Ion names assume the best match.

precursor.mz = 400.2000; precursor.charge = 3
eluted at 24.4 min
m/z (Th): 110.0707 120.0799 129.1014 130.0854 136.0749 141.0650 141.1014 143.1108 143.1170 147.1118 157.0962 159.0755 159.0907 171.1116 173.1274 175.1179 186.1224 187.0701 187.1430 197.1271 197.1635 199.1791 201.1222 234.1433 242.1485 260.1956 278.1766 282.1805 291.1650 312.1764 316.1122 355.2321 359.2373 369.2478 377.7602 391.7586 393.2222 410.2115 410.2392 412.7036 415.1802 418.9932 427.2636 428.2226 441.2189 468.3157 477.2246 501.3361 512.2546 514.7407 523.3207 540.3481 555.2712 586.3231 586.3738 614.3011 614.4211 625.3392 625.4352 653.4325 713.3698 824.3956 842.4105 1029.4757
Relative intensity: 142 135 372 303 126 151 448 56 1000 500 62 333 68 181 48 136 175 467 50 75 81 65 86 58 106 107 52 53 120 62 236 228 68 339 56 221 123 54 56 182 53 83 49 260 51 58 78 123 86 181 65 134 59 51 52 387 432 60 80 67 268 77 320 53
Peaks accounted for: 143.1170: a2; 147.1118: y1; 614.3011: y4; 129.1014: y1-H2O; 842.4105: y6; 130.0854: y1-NH3; 713.3698: y5; 428.2226: y3; 316.1122: int GEE; 412.7036: y6-H2O++; 514.7407: y8++; 171.1116: b2; 110.0707: immonium H; 477.2246: y7-H2O++; 824.3956: y6-H2O; 159.0907: immonium W; 555.2712: y9-H2O++; 234.1433: y2; 410.2115: y3-H2O; 415.1802: int VGEE
Candidate peptides: {"AVGEEVWH[Carbamidomethyl]SK": "70%"}
Measured neutral mass: 1197.578 Da

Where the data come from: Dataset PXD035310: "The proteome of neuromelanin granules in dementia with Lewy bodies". Taxon: Homo sapiens. Exploratory study of the proteome of neuromelanin granules and the surrounding substantia nigra tissue, isolated by laser microdissection from post-mortem brains of dementia with Lewy bodies cases and healthy controls. Global label-free data-dependent proteomics was validated by targeted parallel reaction monitoring. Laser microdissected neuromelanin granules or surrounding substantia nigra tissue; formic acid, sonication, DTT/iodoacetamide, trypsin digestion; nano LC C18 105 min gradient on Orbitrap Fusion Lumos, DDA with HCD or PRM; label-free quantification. enzyme=trypsin. Spectra from Orbitrap Fusion Lumos, fragmentation method HCD.